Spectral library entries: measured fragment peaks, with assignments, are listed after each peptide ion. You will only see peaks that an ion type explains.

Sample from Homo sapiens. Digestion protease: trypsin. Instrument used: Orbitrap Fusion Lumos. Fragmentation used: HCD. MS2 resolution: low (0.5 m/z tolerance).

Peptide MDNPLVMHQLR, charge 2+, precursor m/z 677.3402
- m=175.20 h=150 = y1
- m=219.18 h=70 = a2
- m=247.11 h=255 = b2
- m=288.29 h=106 = y2
- m=361.22 h=279 = b3
- m=362.25 h=49 = b3 13C
- m=392.42 h=85 = y6++
- m=416.35 h=195 = y3
- m=440.24 h=60 = b4-H2O
- m=441.22 h=125 = b4-NH3
- m=458.29 h=148 = b4
- m=497.58 h=674 = y8++
- m=536.45 h=75 = y4-NH3
- m=543.33 h=92 = a5
- m=553.40 h=446 = y4
- m=571.38 h=84 = b5
- m=612.01 h=71 = y10++
- m=653.41 h=50 = b6-NH3
- m=667.34 h=52 = y5-NH3
- m=668.57 h=83 = prec-H2O++
- m=670.42 h=56 = b6
- m=684.44 h=999 = y5
- m=685.42 h=305 = y5 13C
- m=766.45 h=53 = y6-NH3
- m=783.49 h=808 = y6
- m=784.50 h=313 = y6 13C
- m=896.59 h=339 = y7
- m=897.59 h=141 = y7 13C
- m=993.65 h=813 = y8
- m=994.63 h=367 = y8 13C
- m=1107.66 h=104 = y9
- m=1108.66 h=61 = y9 13C
- m=1222.75 h=78 = y10
- m=1223.72 h=51 = y10 13C
Estimated confidence: near certain, 99%

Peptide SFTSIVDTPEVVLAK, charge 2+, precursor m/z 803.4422
- m=147.18 h=206 = y1
- m=207.20 h=790 = a2
- m=218.26 h=166 = y2
- m=235.21 h=709 = b2
- m=318.21 h=271 = b3-H2O
- m=331.30 h=254 = y3
- m=336.29 h=238 = b3
- m=405.23 h=598 = b4-H2O
- m=406.26 h=182 = b4-H2O 13C
- m=412.29 h=189 = y4-H2O
- m=423.34 h=185 = b4
- m=430.34 h=282 = y4
- m=518.33 h=308 = b5-H2O
- m=641.38 h=289 = y6-NH3
- m=738.44 h=302 = y7-NH3
- m=755.48 h=445 = y7
- m=856.51 h=425 = y8
- m=857.52 h=283 = y8 13C
- m=971.60 h=594 = y9
- m=1070.64 h=999 = y10
- m=1183.73 h=188 = y11
- m=1270.76 h=214 = y12
Estimated confidence: near certain, 99%